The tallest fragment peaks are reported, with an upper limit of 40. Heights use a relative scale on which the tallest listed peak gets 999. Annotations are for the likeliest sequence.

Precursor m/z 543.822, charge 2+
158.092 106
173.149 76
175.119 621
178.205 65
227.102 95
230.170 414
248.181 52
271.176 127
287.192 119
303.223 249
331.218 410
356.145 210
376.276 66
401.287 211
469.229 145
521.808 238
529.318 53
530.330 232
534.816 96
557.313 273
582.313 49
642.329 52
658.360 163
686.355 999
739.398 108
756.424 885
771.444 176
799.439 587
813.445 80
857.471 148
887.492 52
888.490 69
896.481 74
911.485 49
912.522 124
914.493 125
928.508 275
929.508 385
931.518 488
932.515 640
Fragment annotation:
ion	m/z
y1 +R	175.119
y3 +LL	401.287
y4 +E	530.330
y6 +PE	756.424
b1 +(tmt)-T	331.218
b3 +PE	557.313
b4 +E	686.355
b5 +L	799.439
b6 +L	912.522
y1-NH3	158.092
y2-NH3	271.176
y6-NH3	739.398
a1	303.223
a3	529.318
a4	658.360
a5	771.444
p-H2O++	534.816
internal PE	227.102
internal PEE	356.145
internal PEEL	469.229
internal PEELL	582.313
whole tag	230.170
Candidate peptides:
#1 (tmt)-TPEELLR (confident, 98%)
Mods: a TMT 6/10/11-plex tag on the N-terminus
Chemical formula: C45[13C]4H84N11[15N]O15
Theoretical neutral mass: 1085.6284 Da
Share of listed intensity explained: 67%
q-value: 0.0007
Source protein: Charged multivesicular body protein 2a (Chmp2a, Q9DB34)
Species: Mus musculus
Precursor neutral mass: 1085.629 Da

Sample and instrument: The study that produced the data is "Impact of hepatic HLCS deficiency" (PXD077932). Sample species: Mus musculus. Recorded for this sample: run type: fraction series; material: liver; genotype: Hlcs floxed; time: 24 h fasted; tmt mix: eGFP-injected control and iCre-injected Hlcs liver knockout; fraction: 15. The peptides result from digestion with trypsin. MS/MS on Orbitrap Fusion Lumos, fragmentation by HCD.